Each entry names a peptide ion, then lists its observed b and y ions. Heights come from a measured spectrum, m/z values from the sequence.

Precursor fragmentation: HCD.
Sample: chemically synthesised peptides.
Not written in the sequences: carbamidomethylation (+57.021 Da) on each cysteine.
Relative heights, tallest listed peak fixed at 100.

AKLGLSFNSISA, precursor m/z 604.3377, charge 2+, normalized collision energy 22
1. 1118.620: 2 (b11)
2. 1031.588: 93 (b10)
3. 1008.536: 8 (y10)
4. 918.504: 25 (b9)
5. 895.452: 2 (y9)
6. 838.430: 1 (y8)
7. 831.472: 6 (b8)
8. 725.346: 6 (y7)
9. 717.429: 6 (b7)
10. 638.314: 3 (y6)
11. 570.361: 6 (b6)
12. 568.819: 2 (y11(2+))
13. 559.814: 41 (b11(2+))
14. 516.298: 15 (b10(2+))
15. 491.246: 3 (y5)
16. 483.329: 14 (b5)
17. 459.756: 9 (b9(2+))
18. 377.203: 2 (y4)
19. 370.245: 2 (b4)
20. 313.223: 2 (b3)
21. 290.171: 5 (y3)
22. 200.139: 11 (b2)
23. 177.087: 100 (y2)

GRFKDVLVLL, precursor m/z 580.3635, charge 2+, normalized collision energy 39
1. 1028.625: 5 (b9)
2. 915.541: 46 (b8)
3. 816.473: 100 (b7)
4. 703.389: 69 (b6)
5. 604.320: 90 (b5)
6. 489.293: 14 (b4)
7. 458.274: 7 (b8(2+))
8. 408.740: 24 (b7(2+))
9. 361.198: 3 (b3)
10. 352.198: 19 (b6(2+))
11. 302.664: 6 (b5(2+))
12. 245.186: 38 (y2)
13. 214.130: 7 (b2)
14. 132.102: 11 (y1)

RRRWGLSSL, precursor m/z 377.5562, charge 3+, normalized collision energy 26
1. 500.283: 18 (b8(2+))
2. 456.767: 12 (b7(2+))
3. 413.251: 14 (b6(2+))
4. 356.709: 5 (b5(2+))
5. 235.159: 6 (b3(2+))
6. 219.134: 16 (y2)
7. 132.102: 100 (y1)

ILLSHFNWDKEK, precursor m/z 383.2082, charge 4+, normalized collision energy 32
1. 1190.559: 1 (y9)
2. 1103.527: 4 (y8)
3. 966.468: 100 (y7)
4. 819.400: 59 (y6)
5. 705.357: 36 (y5)
6. 652.325: 43 (y10(2+))
7. 595.783: 98 (y9(2+))
8. 552.267: 100 (y8(2+))
9. 519.277: 55 (y4)
10. 483.738: 10 (y7(2+))
11. 435.219: 6 (y10(3+))
12. 410.203: 3 (y6(2+))
13. 404.250: 76 (y3)
14. 397.524: 14 (y9(3+))
15. 368.514: 20 (y8(3+))
16. 353.182: 4 (y5(2+))
17. 276.155: 55 (y2)
18. 260.142: 3 (y4(2+))
19. 227.175: 32 (b2)
20. 202.629: 5 (y3(2+))
21. 147.113: 57 (y1)